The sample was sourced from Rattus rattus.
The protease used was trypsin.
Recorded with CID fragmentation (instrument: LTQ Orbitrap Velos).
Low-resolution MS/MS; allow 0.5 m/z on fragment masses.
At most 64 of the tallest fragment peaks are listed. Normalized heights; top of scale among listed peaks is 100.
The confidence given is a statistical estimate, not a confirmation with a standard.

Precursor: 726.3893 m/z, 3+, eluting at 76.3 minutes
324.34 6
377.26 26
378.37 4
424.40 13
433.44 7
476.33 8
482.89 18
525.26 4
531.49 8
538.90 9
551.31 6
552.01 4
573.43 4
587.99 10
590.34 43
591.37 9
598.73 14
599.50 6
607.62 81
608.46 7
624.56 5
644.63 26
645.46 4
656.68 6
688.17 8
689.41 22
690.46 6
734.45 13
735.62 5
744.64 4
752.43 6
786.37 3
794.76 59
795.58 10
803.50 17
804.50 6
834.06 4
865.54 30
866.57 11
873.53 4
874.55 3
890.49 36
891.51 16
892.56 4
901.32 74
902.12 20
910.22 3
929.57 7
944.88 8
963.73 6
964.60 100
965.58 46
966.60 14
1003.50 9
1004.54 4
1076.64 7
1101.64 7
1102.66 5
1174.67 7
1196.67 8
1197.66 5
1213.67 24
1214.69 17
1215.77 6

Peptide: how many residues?
Residues: 17.

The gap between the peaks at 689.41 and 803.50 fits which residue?
The gap amounts to 114.09; the matching residue is asparagine (N) at residue mass 114.04.

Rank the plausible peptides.
[iTRAQ8plex]-C[Carbamidomethyl]AESLVPLLSNVNVSDR, 0.99

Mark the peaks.
377.26 = y3, 476.33 = y4, 590.34 = y5, 689.41 = y6, 803.50 = y7, 890.49 = y8, 1003.50 = y9, 1213.67 = y11, 607.62 = y11 2+, 752.43 = b4, 865.54 = b5, 964.60 = b6, 482.89 = b6 2+, 1174.67 = b8, 587.99 = b8 2+, 644.63 = b9 2+, 688.17 = b10 2+, 794.76 = b12 2+, 901.32 = b14 2+, 944.88 = b15 2+, 1196.67 = y11-NH3, 734.45 = b4-H2O, 378.37 = y3 13C, 591.37 = y5 13C, 690.46 = y6 13C, 735.62 = b4-H2O 13C, 804.50 = y7 13C, 866.57 = b5 13C, 891.51 = y8 13C, 965.58 = b6 13C, 1004.54 = y9 13C, 1197.66 = y11-NH3 13C, 1214.69 = y11 13C

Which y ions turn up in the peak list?
y3, y4, y5, y6, y7, y8, y9 and y11.

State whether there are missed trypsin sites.
No, none.

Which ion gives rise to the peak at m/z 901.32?
Identity of m/z 901.32: b14 2+ - the first 14 residues (CAESLVPLLSNVNV), charge 2+.

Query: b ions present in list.
b4, b5, b6, b8, b9, b10, b12, b14 and b15.